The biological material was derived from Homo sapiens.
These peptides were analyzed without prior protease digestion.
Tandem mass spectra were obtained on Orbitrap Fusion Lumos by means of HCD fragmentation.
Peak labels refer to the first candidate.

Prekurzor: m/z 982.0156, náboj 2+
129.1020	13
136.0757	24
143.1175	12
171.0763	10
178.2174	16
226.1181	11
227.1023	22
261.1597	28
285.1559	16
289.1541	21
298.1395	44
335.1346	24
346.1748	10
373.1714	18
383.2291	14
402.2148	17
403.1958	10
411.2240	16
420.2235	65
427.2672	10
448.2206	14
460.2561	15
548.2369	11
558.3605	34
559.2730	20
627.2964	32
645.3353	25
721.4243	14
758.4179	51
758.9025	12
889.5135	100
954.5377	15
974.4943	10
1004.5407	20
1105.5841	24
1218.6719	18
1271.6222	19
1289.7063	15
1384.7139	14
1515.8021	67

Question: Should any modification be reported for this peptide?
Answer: The answer is no.

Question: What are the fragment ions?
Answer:
558.36 → y(5)
721.42 → y(6)
889.51 → y(8)
1004.54 → y(9)
1105.58 → y(10)
1218.67 → y(11)
1289.71 → y(12)
1515.80 → y(14)
285.16 → b(4)
448.22 → b(5)
143.12 → a(2)
420.22 → a(5)
227.10 → int. PE
298.14 → int. PEA
411.22 → int. PEAI
427.27 → int. KGQI
460.26 → int. PAYK
627.30 → int. PEAITD
645.34 → int. PAYKGQ
136.08 → imm. Y

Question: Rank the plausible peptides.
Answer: GLGGYPEAITDPAYKGQIL - confident, 99%

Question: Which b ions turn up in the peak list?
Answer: b4 and b5.